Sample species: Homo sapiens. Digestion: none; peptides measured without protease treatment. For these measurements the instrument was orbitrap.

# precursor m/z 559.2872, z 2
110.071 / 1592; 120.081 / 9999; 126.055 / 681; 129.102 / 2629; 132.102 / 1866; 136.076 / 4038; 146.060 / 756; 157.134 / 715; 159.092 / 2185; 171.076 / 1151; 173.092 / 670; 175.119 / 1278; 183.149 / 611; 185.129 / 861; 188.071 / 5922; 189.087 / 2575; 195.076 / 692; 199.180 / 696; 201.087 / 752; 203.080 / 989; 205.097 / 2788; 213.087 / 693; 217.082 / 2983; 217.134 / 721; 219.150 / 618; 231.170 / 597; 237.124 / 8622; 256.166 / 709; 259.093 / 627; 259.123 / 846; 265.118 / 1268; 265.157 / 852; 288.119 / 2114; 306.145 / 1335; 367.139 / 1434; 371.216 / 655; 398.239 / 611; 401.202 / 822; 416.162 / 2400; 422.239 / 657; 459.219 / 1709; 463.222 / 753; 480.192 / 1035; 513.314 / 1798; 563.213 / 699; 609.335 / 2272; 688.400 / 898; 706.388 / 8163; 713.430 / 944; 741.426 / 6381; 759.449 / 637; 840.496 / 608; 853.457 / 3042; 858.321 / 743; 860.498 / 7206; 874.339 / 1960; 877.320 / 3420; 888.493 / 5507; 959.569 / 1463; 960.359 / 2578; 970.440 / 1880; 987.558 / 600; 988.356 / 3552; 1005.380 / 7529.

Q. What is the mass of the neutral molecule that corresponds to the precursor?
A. Neutral mass = 2 × (m/z − 1.00728) = 1116.560 Da.

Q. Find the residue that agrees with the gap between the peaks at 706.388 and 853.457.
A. Here the gap is 147.069, a match for phenylalanine (F) with its residue mass of 147.068.

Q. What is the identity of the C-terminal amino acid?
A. Arginine, i.e. R.

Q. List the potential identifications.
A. {"TYFPSFLSR": "confident, 99%"}

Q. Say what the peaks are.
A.
120.08: imm. F
136.08: imm. Y
175.12: y(1)
237.12: a(2)
265.12: b(2)
609.34: y(5)
706.39: y(6)
853.46: y(7)

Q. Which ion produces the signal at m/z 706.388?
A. For m/z 706.388, the assignment is y(6): the last 6 residues (PSFLSR), charge 1+.

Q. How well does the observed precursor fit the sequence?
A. The m/z should be 559.2875 in theory, so the error is -0.5 ppm.

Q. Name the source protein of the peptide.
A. Transmembrane protein 214 (TMEM214, Q6NUQ4), residues 364 to 372.